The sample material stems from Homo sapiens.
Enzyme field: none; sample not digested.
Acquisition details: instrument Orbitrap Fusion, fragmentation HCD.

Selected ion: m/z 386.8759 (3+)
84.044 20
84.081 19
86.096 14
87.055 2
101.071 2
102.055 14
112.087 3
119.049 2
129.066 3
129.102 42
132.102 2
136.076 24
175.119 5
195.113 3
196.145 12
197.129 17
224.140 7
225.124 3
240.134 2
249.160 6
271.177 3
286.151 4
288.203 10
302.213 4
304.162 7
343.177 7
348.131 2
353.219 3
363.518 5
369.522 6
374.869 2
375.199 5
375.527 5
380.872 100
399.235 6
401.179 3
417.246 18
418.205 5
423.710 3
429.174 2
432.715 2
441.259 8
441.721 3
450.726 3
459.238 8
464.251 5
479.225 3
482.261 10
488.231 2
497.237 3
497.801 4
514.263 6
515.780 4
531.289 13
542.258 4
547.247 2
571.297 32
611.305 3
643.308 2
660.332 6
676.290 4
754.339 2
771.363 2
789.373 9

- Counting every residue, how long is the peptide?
  9 residues in total.

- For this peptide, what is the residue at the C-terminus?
  Leucine or isoleucine [L/I].

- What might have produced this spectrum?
  QLKEENERL
How sure: confident

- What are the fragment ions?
  84.044 Imm-E-H2O | 84.081 Imm-K-NH3 | 86.096 Imm-L/I | 87.055 Imm-N | 101.071 a1 | 102.055 Imm-E | 112.087 Imm-R-NH3 | 132.102 y1 | 224.140 b2-H2O | 225.124 b2-NH3 | 271.177 y2-NH3 | 286.151 ER internal | 288.203 y2 | 353.219 b3-NH3 | 380.872 prec-H2O^3 | 399.235 y3-H2O | 417.246 y3 | 450.726 y7-NH3^2 | 459.238 y7^2 | 482.261 b4-NH3 | 514.263 b8^2 | 515.780 y8^2 | 531.289 y4 | 611.305 b5-NH3 | 643.308 y5-NH3 | 660.332 y5 | 771.363 y6-H2O | 789.373 y6

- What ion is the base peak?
  m/z 380.872 is identified as prec-H2O^3, representing the whole peptide after loss of water.